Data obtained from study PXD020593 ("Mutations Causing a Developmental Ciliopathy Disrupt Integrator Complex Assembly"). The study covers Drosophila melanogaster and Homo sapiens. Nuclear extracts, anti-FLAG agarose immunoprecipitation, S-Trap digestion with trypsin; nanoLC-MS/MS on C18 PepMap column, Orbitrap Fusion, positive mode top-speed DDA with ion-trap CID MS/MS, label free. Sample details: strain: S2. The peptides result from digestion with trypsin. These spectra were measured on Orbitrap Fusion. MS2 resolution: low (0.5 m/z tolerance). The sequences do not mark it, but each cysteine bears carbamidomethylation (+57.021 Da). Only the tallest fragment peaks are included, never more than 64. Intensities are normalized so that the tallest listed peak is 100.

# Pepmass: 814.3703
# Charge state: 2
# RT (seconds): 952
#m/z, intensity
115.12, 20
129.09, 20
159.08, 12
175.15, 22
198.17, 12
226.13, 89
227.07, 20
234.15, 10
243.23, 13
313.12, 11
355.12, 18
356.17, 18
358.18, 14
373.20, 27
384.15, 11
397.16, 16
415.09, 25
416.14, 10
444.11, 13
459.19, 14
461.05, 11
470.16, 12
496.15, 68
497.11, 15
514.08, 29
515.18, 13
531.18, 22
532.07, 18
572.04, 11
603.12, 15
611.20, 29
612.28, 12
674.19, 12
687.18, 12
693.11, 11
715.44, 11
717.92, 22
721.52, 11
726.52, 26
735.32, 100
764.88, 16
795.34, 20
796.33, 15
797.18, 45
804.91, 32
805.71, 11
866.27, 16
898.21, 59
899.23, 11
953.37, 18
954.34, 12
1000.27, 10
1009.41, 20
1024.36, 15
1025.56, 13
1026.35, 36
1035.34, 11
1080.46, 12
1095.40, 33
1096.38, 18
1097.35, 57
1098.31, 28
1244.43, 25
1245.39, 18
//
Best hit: ASPQFAQTGEN(deam)GTYR
Assignment confidence: 95%
Modified residues: deamidation on N11; Formula: C69H102N20O26; Error: -0.8 ppm; Share of listed intensity explained: 48%; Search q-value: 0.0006; Species: Drosophila melanogaster; Precursor neutral mass: 1626.726 Da; Residues the ladder does not order: A1-S2, P3-Q4, G9-E10, G12-Y14
Marked peaks:
m/z 175.15: y1
m/z 496.15: y4
m/z 611.20: y5
m/z 797.18: y7
m/z 898.21: y8
m/z 1026.35: y9
m/z 1097.35: y10
m/z 1244.43: y11
m/z 735.32: y13^2
m/z 159.08: b2
m/z 384.15: b4
m/z 531.18: b5
m/z 514.08: b5-NH3
m/z 1000.27: b10-NH3
m/z 356.17: a4
m/z 804.91: prec-H2O^2
m/z 497.11: y4 isotope
m/z 515.18: b5-NH3 isotope
m/z 612.28: y5 isotope
m/z 899.23: y8 isotope
m/z 1098.31: y10 isotope
m/z 1245.39: y11 isotope